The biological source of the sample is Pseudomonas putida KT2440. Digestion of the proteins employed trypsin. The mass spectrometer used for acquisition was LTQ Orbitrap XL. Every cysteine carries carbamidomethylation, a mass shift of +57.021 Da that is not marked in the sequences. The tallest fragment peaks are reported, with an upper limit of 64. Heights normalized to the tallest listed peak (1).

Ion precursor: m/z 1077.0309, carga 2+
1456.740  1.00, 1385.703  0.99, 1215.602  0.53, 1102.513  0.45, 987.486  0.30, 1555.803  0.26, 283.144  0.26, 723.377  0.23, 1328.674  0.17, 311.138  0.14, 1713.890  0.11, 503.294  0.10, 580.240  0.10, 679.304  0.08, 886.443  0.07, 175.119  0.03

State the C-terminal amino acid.
Arginine, symbol R.

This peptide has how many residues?
Its length is 19 residues.

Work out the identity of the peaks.
y1: 175.119
a2: 283.144
b2: 311.138
y4: 503.294
b5-H2O: 580.240
b6-H2O: 679.304
y6: 723.377
y7: 886.443
y8: 987.486
y9: 1102.513
y10: 1215.602
y11: 1328.674
y12: 1385.703
y13: 1456.740
y14: 1555.803
y16: 1713.890

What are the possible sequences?
YFEGTVAGLLDTYGYSQIR
Match probability: 0.99

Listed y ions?
y1, y4, y6, y7, y8, y9, y10, y11, y12, y13, y14 and y16.

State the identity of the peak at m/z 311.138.
You are looking at b2 at m/z 311.138, which corresponds to the first 2 residues (YF), charge 1+.

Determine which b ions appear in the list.
b2.

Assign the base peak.
What appears at m/z 1456.740 is y13, namely the last 13 residues (AGLLDTYGYSQIR), charge 1+.